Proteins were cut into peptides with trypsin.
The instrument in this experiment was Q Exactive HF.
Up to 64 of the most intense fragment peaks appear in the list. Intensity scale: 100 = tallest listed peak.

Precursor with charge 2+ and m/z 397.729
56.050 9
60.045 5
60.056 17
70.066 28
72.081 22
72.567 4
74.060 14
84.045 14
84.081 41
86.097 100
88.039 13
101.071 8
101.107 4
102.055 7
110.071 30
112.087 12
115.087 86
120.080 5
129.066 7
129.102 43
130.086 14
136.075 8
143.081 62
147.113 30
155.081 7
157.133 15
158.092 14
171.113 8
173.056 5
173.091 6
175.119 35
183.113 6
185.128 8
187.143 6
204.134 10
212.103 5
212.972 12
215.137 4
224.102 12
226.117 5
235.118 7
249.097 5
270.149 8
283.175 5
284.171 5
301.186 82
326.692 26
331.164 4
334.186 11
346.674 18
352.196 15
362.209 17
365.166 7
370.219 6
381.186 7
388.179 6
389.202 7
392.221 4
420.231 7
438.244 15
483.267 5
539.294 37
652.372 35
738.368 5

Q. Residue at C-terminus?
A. Lysine (K)

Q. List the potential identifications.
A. AALTHPGK
Estimated confidence: very high, 99%
Also possible: nothing close

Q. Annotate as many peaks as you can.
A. imm(P) = 70.066, imm(T) = 74.060, imm(K-NH3) = 84.081, imm(L/I) = 86.097, imm(K) = 101.107, imm(H) = 110.071, a2 = 115.087, y1-H2O = 129.102, y1-NH3 = 130.086, b2 = 143.081, y1 = 147.113, internal PG = 155.081, internal AL-CO = 157.133, internal AL = 185.128, internal LT-CO = 187.143, y2 = 204.134, internal LT = 215.137, internal HP = 235.118, y5++ = 270.149, y3-H2O = 283.175, y3 = 301.186, y6++ = 326.692, internal LTH-H2O = 334.186, internal LTH = 352.196, y7++ = 362.209, y4-H2O = 420.231, y4 = 438.244, y5 = 539.294, y6 = 652.372

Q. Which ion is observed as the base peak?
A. m/z 86.097 is labelled imm(L/I), which refers to the immonium ion of leucine or isoleucine.

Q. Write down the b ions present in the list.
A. b2.

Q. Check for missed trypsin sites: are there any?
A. Zero.